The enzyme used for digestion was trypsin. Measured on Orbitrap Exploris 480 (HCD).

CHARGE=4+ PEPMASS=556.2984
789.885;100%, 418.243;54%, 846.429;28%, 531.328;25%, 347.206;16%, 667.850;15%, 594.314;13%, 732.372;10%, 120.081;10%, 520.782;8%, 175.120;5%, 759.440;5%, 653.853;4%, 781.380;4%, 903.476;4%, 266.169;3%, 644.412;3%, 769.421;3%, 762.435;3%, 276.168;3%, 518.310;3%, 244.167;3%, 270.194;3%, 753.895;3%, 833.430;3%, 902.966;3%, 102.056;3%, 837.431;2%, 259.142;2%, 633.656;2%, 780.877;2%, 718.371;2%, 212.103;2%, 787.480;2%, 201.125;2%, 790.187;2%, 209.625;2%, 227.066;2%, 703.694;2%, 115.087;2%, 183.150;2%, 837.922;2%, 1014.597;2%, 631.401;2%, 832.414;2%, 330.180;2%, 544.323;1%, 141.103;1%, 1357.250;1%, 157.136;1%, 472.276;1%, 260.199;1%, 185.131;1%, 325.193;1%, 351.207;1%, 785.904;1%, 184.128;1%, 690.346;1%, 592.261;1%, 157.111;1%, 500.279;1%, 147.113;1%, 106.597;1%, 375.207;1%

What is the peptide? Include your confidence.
{"RIPISSDRDFFEDLLAATR": "99%"}

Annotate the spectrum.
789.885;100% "b13²⁺", 418.243;54% "y4", 846.429;28% "b14²⁺", 531.328;25% "y5", 347.206;16% "y3", 667.850;15% "b11²⁺", 594.314;13% "b10²⁺", 732.372;10% "b12²⁺", 120.081;10% "F immonium", 520.782;8% "b9²⁺", 175.120;5% "y1", 759.440;5% "y7", 653.853;4% "unknown", 781.380;4% "unknown", 903.476;4% "unknown", 266.169;3% "y5²⁺", 644.412;3% "y6", 769.421;3% "b7", 762.435;3% "unknown", 276.168;3% "y2", 518.310;3% "unknown", 244.167;3% "unknown", 270.194;3% "b2", 753.895;3% "unknown", 833.430;3% "unknown", 902.966;3% "b15²⁺", 102.056;3% "E immonium", 837.431;2% "unknown", 259.142;2% "y2-NH3", 633.656;2% "unknown", 780.877;2% "b13-H2O²⁺", 718.371;2% "y12-H2O²⁺", 212.103;2% "unknown", 787.480;2% "unknown", 201.125;2% "int IS", 790.187;2% "unknown", 209.625;2% "y4²⁺", 227.066;2% "unknown", 703.694;2% "unknown", 115.087;2% "unknown", 183.150;2% "unknown", 837.922;2% "b14-NH3²⁺", 1014.597;2% "unknown", 631.401;2% "unknown", 832.414;2% "unknown", 330.180;2% "y3-NH3", 544.323;1% "unknown", 141.103;1% "unknown", 1357.250;1% "unknown", 157.136;1% "int LA-CO", 472.276;1% "unknown", 260.199;1% "unknown", 185.131;1% "int LA", 325.193;1% "unknown", 351.207;1% "unknown", 785.904;1% "unknown", 184.128;1% "b3²⁺", 690.346;1% "unknown", 592.261;1% "unknown", 157.111;1% "y1-H2O", 500.279;1% "unknown", 147.113;1% "unknown", 106.597;1% "unknown", 375.207;1% "unknown"

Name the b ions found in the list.
b2, b3, b7, b9, b10, b11, b12, b13, b14 and b15.

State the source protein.
Aminotransferase (C3Y92_13280, A0A4P6HN30, Solidesulfovibrio carbinolicus), residues 142 to 160.

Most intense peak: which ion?
That peak, m/z 789.885, is b13²⁺: the first 13 residues (RIPISSDRDFFED), charge 2+.